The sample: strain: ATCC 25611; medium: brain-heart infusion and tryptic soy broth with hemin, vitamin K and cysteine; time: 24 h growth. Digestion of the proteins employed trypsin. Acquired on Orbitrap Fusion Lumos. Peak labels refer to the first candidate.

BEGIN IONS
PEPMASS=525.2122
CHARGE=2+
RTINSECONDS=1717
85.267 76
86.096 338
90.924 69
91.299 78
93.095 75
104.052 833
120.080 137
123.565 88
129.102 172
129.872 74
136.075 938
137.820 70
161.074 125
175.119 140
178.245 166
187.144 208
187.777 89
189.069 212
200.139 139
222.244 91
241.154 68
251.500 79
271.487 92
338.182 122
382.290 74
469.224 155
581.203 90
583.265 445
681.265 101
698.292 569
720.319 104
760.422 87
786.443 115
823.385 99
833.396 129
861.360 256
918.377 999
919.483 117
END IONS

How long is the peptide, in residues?
Residue count: 8.

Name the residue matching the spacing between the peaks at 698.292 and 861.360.
A difference of 163.068 is observed; it matches tyrosine (Y), residue mass 163.063.

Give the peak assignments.
104.052 (imm M), 136.075 (imm Y), 161.074 (a2), 175.119 (y1), 189.069 (b2), 338.182 (y2), 469.224 (y3), 581.203 (b5), 583.265 (y4), 681.265 (y5-NH3), 698.292 (y5), 861.360 (y6), 918.377 (y7)

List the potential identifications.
{"MGYDNMYR": 0.99}

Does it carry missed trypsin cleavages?
Zero.

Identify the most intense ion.
For m/z 918.377, the assignment is y7: the last 7 residues (GYDNMYR), charge 1+.

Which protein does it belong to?
TonB-dependent receptor (CUC04_01990, A0A2G9IFD4), residues 512 to 519 (shared; other genes: 10).

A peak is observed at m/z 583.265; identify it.
You are looking at y4 at m/z 583.265, which corresponds to the last 4 residues (NMYR), charge 1+.